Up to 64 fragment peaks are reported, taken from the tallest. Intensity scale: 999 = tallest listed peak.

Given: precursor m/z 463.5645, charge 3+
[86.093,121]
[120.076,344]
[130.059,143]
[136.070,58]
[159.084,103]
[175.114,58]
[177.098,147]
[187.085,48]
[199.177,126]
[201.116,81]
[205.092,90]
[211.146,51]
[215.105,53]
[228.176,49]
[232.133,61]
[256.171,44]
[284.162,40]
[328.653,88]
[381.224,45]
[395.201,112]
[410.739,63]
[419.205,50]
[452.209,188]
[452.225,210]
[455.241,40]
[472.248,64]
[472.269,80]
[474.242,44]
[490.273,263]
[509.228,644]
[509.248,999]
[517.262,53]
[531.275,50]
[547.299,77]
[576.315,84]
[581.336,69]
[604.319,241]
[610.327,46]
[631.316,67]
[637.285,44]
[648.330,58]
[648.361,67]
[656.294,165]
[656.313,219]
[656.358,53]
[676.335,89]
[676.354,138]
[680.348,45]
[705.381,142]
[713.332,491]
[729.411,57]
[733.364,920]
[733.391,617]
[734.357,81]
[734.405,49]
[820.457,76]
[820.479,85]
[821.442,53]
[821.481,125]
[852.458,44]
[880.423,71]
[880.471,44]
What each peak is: y3 +YGR at 395.201, y4 +G at 452.225, y5 +G at 509.248, y6 +F at 656.313, y7 +G at 713.332, b4 at 490.273, b5 +W at 676.354, b6 +G at 733.391, b4-H2O at 472.269, a5 at 648.361, a6 at 705.381
ID: RVFSWGFGGYGR (very high, 99%)
Modified residues: none; Chemical formula: C66H89N19O15; Calculated monoisotopic mass: 1387.6786 Da; Error: -4.9 ppm; Bonds covered: 6 of 11; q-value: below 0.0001; From protein: Protein RCC2 (RCC2, Q9P258); Precursor neutral mass: 1387.672 Da; Order not shown by the fragments: R1-S4, Y10-R12

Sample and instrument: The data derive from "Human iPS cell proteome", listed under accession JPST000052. The sample comes from Homo sapiens. The sample: strain: 201B7 (induced pluripotent stem cell line); material: cells. The digesting enzyme was trypsin. The instrument was TripleTOF 5600.